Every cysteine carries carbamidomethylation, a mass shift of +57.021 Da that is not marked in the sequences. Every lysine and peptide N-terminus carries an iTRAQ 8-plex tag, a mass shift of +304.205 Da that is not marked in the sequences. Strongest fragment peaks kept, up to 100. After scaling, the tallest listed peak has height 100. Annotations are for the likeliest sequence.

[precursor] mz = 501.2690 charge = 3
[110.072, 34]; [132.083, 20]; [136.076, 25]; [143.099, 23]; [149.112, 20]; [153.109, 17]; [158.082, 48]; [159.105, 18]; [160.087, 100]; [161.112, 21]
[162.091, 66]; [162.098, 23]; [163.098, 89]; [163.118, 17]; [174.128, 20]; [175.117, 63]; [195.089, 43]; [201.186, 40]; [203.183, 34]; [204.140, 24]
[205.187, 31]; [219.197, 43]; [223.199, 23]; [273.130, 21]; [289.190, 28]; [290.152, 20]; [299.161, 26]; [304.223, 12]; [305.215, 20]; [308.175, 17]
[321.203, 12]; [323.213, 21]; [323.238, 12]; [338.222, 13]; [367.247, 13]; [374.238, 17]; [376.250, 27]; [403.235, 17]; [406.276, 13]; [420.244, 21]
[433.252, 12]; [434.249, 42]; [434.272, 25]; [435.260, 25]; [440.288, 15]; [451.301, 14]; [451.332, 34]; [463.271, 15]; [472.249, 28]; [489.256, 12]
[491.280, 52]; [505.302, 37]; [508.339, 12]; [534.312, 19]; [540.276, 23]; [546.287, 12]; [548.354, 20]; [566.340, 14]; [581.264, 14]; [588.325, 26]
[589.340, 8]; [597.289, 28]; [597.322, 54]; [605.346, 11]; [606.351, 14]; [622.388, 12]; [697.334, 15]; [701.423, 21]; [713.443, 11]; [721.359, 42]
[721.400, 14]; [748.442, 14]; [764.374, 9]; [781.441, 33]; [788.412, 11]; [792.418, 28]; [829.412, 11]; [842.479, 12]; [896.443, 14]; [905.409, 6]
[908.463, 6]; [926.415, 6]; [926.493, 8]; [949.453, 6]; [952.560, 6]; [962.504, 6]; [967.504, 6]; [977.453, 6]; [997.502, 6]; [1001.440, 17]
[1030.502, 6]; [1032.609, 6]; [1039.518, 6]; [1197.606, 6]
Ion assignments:
175.117	y1+ +R
403.235	y3+ +LD
597.322	y5+ +GH
299.161	y5++
781.441	y7+ +AI
896.443	y8+ +D
997.502	y9+ +T
434.249	b1+ +E
505.302	b2+ +A
606.351	b3+ +T
721.359	b4+ +D
792.418	b5+ +A
962.504	b7+ +IG
290.152	y5-H2O++
588.325	b3-H2O+
308.175	int IGH
110.072	imm(H)
305.215	intact tag
Top hit: EATDAIGHLDR [99%]
Error: +0.8 ppm
Matched intensity: 24%
Protein match: Interleukin enhancer binding factor 3 (ILF3, A0ABI7Y749)
Position in protein: 298-308
Stretches of unproven order: L9-D10

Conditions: organism=Felis catus. The sample: time: 7 days post-infection. enzyme=trypsin. What were the spectra measured on? TripleTOF 5600.